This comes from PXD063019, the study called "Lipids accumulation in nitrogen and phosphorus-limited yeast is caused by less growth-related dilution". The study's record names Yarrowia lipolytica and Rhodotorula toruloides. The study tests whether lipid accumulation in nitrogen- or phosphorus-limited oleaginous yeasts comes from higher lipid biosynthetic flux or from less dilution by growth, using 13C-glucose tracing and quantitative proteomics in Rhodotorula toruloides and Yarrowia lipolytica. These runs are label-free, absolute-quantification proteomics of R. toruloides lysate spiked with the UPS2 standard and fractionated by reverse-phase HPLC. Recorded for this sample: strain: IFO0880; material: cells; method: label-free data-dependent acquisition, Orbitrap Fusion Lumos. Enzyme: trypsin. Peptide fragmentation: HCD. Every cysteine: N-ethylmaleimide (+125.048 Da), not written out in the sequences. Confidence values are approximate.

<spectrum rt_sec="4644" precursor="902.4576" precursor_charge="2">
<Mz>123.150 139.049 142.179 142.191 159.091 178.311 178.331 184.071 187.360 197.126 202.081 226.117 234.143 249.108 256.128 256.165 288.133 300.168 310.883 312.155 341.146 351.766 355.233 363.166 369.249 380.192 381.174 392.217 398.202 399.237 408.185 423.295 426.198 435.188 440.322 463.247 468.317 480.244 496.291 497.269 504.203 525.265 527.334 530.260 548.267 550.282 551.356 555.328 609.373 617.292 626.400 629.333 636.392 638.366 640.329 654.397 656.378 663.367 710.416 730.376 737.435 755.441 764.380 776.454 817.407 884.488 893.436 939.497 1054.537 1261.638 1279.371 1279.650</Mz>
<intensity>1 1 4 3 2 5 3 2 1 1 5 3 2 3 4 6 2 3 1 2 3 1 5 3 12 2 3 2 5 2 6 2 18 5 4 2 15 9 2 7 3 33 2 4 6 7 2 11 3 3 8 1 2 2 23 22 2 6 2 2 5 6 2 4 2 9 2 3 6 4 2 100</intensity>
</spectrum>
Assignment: (pyro)-QLSNVPQDYILSAGTSK (0.99)
Molecular formula: C79H126N20O28
Theoretical neutral mass: 1802.9050 Da
Precursor error: -2.4 ppm
Matched intensity: 55%
Bond coverage: 10 of 16
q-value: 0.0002
Measured neutral mass: 1802.901 Da
Explained peaks: 184.071 -> int SN-H2O; 197.126 -> a2; 202.081 -> int SN; 226.117 -> int PQ; 234.143 -> y2; 312.155 -> b3; 341.146 -> int PQD; 392.217 -> y4; 398.202 -> a4; 408.185 -> b4-H2O; 426.198 -> b4; 463.247 -> y5; 497.269 -> a5; 525.265 -> b5; 550.282 -> y6; 617.292 -> int PQDYI; 640.329 -> y12^2+; 663.367 -> y7; 730.376 -> int PQDYIL; 776.454 -> y8; 1054.537 -> y10; 1261.638 -> y12-H2O; 1279.650 -> y12